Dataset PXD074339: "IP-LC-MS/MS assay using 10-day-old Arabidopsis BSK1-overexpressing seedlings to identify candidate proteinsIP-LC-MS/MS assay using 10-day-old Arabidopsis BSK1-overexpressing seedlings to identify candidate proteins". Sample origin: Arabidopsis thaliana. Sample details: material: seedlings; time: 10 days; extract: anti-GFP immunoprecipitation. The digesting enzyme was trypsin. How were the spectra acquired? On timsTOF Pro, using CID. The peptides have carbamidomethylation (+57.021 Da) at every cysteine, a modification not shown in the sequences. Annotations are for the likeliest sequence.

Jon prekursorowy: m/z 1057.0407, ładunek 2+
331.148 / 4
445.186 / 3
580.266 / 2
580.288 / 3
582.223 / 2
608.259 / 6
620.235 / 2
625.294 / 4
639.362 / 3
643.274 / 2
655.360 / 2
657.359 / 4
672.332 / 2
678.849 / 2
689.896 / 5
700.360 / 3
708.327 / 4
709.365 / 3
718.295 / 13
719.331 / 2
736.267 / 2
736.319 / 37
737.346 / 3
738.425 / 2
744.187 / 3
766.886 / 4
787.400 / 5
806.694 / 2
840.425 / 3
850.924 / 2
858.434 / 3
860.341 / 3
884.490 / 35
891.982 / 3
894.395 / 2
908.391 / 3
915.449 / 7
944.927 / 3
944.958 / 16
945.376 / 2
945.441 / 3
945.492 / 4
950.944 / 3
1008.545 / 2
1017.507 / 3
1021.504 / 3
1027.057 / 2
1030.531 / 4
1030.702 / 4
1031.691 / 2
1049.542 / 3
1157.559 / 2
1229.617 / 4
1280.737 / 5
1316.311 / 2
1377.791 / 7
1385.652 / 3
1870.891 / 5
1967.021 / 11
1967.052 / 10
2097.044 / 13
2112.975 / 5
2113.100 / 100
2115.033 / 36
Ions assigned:
884.490 y9
1280.737 y13
1377.791 y14 +P
891.982 y17++ +NYQ
331.148 b3 +CGI
445.186 b4 +N
608.259 b5 +Y
736.319 b6 +Q
1229.617 b11
1967.021 b19
580.266 a5
708.327 a6
2113.100 precursor
Possible sequences:
#1 CGINYQPPTVVPGGDLAKVQ - favoured, 75%
Measured neutral mass: 2112.067 Da